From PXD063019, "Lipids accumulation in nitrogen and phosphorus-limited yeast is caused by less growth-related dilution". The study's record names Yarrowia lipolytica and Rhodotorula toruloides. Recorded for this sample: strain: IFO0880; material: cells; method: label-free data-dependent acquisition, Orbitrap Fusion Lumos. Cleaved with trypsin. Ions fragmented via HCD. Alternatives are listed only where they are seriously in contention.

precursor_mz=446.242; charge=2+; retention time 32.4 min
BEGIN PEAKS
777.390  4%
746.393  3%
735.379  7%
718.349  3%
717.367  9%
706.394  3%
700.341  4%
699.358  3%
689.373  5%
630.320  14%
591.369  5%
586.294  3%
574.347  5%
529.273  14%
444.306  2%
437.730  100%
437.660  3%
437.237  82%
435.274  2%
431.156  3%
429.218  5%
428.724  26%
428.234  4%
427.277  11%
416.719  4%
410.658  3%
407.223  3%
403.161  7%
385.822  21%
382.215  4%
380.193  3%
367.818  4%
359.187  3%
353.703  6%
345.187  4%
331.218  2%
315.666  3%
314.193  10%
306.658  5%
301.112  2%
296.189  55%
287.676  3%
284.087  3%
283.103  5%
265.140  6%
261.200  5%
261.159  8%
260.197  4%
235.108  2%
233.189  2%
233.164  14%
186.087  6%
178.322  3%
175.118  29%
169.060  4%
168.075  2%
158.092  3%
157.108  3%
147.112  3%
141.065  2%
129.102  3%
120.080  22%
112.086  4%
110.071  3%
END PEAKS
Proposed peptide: QGDFLRR
Confidence in the match: confident
Next best: none close
Explained intensity: 72% | Cleavages seen: 6 of 6 | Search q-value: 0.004 | Order not fixed by the main ion series: none
Labelled peaks: 112.086 imm. R-NH3, 120.080 imm. F, 157.108 y1-H2O, 158.092 a2, 168.075 b2-H2O, 169.060 b2-NH3, 175.118 y1, 186.087 b2, 233.164 int. FL-CO, 261.159 int. FL, 283.103 b3-H2O, 284.087 b3-NH3, 287.676 y4-NH3(2+), 296.189 y4(2+), 301.112 b3, 314.193 y2-NH3, 331.218 y2, 345.187 y5-NH3(2+), 353.703 y5(2+), 359.187 b6(2+), 382.215 y6(2+), 427.277 y3-NH3, 431.156 b4-NH3, 437.237 precursor-H2O(2+), 437.730 precursor-NH3(2+), 444.306 y3, 574.347 y4-NH3, 591.369 y4, 689.373 y5-NH3, 699.358 b6-H2O, 700.341 b6-NH3, 706.394 y5, 717.367 b6, 746.393 y6-NH3